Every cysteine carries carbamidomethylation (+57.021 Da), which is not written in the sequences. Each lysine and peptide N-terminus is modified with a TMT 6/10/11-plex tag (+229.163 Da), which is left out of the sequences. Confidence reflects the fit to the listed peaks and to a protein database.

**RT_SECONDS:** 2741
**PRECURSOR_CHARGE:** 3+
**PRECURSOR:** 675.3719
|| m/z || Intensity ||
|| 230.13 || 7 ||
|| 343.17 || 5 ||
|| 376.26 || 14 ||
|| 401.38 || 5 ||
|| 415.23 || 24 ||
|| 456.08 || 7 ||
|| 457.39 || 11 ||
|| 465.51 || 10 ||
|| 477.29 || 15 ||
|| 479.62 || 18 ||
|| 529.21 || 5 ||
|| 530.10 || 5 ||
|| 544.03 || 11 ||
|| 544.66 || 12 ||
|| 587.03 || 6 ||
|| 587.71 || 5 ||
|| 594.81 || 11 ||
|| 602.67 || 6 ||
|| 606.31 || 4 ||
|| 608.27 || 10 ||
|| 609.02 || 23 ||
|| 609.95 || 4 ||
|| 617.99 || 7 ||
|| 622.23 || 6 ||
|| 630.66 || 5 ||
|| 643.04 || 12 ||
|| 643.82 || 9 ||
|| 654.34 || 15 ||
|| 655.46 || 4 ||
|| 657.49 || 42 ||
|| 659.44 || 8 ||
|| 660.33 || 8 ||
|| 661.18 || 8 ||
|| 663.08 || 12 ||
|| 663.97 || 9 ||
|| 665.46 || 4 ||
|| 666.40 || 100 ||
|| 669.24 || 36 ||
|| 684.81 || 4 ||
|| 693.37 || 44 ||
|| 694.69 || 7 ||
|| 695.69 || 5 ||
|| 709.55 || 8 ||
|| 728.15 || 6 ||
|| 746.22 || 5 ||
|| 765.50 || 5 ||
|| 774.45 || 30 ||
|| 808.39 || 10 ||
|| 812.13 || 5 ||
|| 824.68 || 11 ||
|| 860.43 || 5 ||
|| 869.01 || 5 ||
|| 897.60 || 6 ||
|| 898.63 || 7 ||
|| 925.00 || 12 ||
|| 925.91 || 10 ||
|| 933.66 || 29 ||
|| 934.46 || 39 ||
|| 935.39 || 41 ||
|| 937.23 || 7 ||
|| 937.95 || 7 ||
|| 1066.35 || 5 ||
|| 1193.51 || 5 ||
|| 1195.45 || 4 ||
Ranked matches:
  KLEEEEDSETK (confidence 0.99)
Modified residues: only the fixed ones
Formula: C78[13C]12H149N16[15N]3O32
Precursor mass error: +0.4 ppm
Explained intensity: 47%
Backbone bonds with an ion: 9 of 10
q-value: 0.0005
Protein match: Vacuolar protein sorting-associated protein 33B (Vps33b, P59016)
Location: 209-219
Taxon: Mus musculus
Peak labels: b7++ = 666.40, y4 = 693.37, b7-H2O++ = 657.49, precursor-H2O+++ = 669.24, b9++ = 774.45, b3++ = 415.23, b6++ = 609.02, y2 = 477.29, y1 = 376.26, y9++ = 663.08, b5++ = 544.66, b10++ = 824.68, y5 = 808.39, y7 = 1066.35, y3 = 606.31, y8 = 1195.45

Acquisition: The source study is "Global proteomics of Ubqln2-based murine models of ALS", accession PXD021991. Species listed for the study: Homo sapiens and Mus musculus. Sample conditions: material: hippocampus; tmt channels: Ubqln2 knockout and wild type littermates mixed; method: TMT10-plex SPS-MS3, Orbitrap Fusion; fraction: 8. The peptides result from digestion with trypsin. How were the ions fragmented? By CID. Fragment masses are of low resolution, good to about 0.5 m/z.